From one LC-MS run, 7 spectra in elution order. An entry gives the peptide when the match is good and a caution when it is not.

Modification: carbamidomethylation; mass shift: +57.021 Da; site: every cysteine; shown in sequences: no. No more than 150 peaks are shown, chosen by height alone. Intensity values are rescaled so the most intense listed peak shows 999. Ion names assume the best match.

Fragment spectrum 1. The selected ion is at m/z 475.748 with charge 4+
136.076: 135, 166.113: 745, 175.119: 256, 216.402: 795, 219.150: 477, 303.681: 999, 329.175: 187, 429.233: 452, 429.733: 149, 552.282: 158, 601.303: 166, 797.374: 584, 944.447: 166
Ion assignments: 166.113 is y2++, 175.119 is y1, 219.150 is a2, 329.175 is y5++, 429.233 is y7++, 429.733 is y7++ 13C
Call: VFGIERPEDVTPNDRR
Confidence: highly likely, 90%
Molecular formula: C81H130N26O27
Theoretical neutral mass: 1898.9599 Da
Matched intensity: 43%
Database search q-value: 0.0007
Source protein: DNA polymerase I (polA, A0AAX1K1A8)
Residues: 690-705

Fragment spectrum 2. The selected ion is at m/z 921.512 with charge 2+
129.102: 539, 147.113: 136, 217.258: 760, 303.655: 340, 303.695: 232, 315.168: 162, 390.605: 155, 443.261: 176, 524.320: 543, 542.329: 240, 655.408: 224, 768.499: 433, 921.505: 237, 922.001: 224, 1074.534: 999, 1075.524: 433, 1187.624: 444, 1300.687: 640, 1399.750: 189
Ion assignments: 129.102 is y1-H2O, 147.113 is y1, 315.168 is b3, 443.261 is b4, 524.320 is b5-H2O, 542.329 is b5, 655.408 is b6, 768.499 is b7, 1074.534 is y10, 1187.624 is y11, 1300.687 is y12, 1399.750 is y13
Call: KADKVLIGGGMTYTFLK
Confidence: highly likely, 90%
Molecular formula: C85H140N20O23S
Theoretical neutral mass: 1841.0121 Da
Matched intensity: 66%
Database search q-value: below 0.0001
Source protein: Phosphoglycerate kinase (pgk, Q8DVV2)
Residues: 218-234

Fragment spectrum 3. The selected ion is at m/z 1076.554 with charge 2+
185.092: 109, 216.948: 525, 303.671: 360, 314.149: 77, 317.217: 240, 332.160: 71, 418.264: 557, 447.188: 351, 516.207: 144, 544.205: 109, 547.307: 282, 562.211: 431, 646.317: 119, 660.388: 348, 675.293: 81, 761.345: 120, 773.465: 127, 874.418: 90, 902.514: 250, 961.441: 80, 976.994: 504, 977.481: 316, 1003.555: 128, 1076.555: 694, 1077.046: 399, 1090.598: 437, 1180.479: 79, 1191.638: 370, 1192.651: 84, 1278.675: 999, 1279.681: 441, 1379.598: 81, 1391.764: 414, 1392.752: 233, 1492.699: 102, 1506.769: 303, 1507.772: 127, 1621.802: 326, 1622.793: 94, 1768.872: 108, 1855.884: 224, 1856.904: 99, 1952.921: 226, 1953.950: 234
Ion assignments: 185.092 is int PS, 314.149 is int PSF-H2O, 317.217 is y3, 332.160 is int PSF, 418.264 is y4, 547.307 is y5, 562.211 is int PSFDD, 646.317 is b6, 660.388 is y6, 675.293 is int PSFDDL, 761.345 is b7, 773.465 is y7, 874.418 is b8, 902.514 is y8, 961.441 is b9, 976.994 is y18++, 1003.555 is y9, 1076.555 is precursor++, 1090.598 is y10, 1191.638 is y11, 1192.651 is y11 13C, 1278.675 is y12, 1279.681 is y12 13C, 1379.598 is b13, 1391.764 is y13, 1492.699 is b14, 1506.769 is y14, 1507.772 is y14 13C, 1621.802 is y15, 1622.793 is y15 13C, 1768.872 is y16, 1855.884 is y17, 1952.921 is y18
Call: KAPSFDDLSTSTEILETGIK
Confidence: almost certain, 99%
Molecular formula: C94H154N22O35
Theoretical neutral mass: 2151.0947 Da
Matched intensity: 75%
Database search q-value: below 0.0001
Source protein: ATP synthase subunit beta (atpD, P95789)
Residues: 118-137

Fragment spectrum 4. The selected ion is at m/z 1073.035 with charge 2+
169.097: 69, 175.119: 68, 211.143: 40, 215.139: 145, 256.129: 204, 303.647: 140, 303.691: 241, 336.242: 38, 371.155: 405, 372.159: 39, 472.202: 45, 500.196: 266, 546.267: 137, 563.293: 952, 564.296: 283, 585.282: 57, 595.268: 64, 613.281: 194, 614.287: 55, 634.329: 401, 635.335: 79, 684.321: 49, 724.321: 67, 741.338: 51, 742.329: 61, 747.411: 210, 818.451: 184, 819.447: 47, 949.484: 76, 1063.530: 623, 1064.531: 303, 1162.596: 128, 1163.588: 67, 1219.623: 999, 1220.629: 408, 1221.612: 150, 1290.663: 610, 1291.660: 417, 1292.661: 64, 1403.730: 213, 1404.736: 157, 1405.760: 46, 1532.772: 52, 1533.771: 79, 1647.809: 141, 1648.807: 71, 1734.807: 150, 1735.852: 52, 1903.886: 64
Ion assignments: 169.097 is int PA, 175.119 is y1, 211.143 is int LP, 215.139 is a2, 256.129 is int PAS, 371.155 is int PASD, 372.159 is int PASD 13C, 500.196 is int PASDE, 546.267 is y5-NH3, 563.293 is y5, 564.296 is y5 13C, 585.282 is a6, 595.268 is b6-H2O, 613.281 is b6, 614.287 is b6 13C, 634.329 is y6, 635.335 is y6 13C, 724.321 is b7-H2O, 742.329 is b7, 747.411 is y7, 818.451 is y8, 949.484 is y9, 1063.530 is y10, 1064.531 is y10 13C, 1162.596 is y11, 1219.623 is y12, 1220.629 is y12 13C, 1290.663 is y13, 1291.660 is y13 13C, 1292.661 is y13 13C2, 1403.730 is y14, 1404.736 is y14 13C, 1532.772 is y15, 1533.771 is y15 13C, 1647.809 is y16, 1648.807 is y16 13C
Call: ELPASDELAGVNMALAPGAYR
Confidence: almost certain, 99%
Molecular formula: C93H149N25O31S
Theoretical neutral mass: 2144.0572 Da
Matched intensity: 88%
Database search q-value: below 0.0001
Source protein: Oxalate decarboxylase family bicupin (IGS65_008370, A0AAX1K1N7)
Residues: 73-93

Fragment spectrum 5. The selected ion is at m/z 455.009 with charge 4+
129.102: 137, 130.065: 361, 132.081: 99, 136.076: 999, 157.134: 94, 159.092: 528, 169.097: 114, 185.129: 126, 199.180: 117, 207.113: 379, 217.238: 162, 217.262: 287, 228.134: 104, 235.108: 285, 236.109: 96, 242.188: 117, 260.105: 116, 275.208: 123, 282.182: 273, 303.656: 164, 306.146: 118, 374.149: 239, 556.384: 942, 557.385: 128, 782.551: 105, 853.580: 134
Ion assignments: 129.102 is y1-H2O, 136.076 is imm Y, 157.134 is int AL-CO, 159.092 is imm W, 169.097 is int PA, 185.129 is int AL, 207.113 is int AY-CO, 228.134 is int NL, 235.108 is int AY, 236.109 is int AY 13C, 242.188 is int IK, 260.105 is b2, 275.208 is y2, 282.182 is int IPA, 306.146 is int AYA, 374.149 is b3, 556.384 is y5, 557.385 is y5 13C, 782.551 is y7, 853.580 is y8
Call: MQNLGWAYALIPAIKK
Confidence: highly likely, 90%
Molecular formula: C86H137N21O20S
Theoretical neutral mass: 1816.0069 Da
Matched intensity: 81%
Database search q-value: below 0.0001
Source protein: PTS mannose/fructose/sorbose transporter family subunit IID (IGS65_009085, A0AAX1K2R3)
Residues: 31-46

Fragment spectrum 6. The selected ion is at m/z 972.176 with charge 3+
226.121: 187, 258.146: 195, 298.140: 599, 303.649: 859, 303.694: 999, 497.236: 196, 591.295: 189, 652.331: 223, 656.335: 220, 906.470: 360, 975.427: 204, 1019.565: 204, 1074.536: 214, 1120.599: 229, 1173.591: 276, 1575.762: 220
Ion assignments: 258.146 is y3, 298.140 is int APE, 497.236 is b5-NH3, 652.331 is y7, 656.335 is b7, 1074.536 is y11, 1173.591 is y12, 1575.762 is y16
Call: SALQNAASVASLILTTEAVVADHPAPEAPA
Confidence: about even, 60%

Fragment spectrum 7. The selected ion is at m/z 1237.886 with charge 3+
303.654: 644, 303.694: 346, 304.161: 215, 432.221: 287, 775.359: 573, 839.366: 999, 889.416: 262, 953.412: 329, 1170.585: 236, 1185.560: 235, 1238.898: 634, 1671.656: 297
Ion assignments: 304.161 is y2, 432.221 is y3, 839.366 is y6, 889.416 is y7-CH4SO, 953.412 is y7, 1170.585 is b11
Call: EVNAESALKEVTDMFVTLFENM[Oxidation]EDNPYM[Oxidation]QER
Confidence: less likely, 35%
Other candidates: EVNAESALKEVTDM[Oxidation]FVTLFENMEDNPYM[Oxidation]QER (less likely, 20%)

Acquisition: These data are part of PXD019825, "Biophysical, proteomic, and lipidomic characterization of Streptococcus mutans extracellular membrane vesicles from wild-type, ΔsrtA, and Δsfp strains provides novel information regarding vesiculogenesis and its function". The sample material stems from Streptococcus mutans serotype C. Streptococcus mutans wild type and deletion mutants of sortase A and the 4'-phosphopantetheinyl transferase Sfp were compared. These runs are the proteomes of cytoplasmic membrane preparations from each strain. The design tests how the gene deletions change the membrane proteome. The sample: material: cytoplasmic membrane; medium: Terleckyj defined medium; genotype: wild type. Protease: trypsin. Recorded on Q Exactive HF.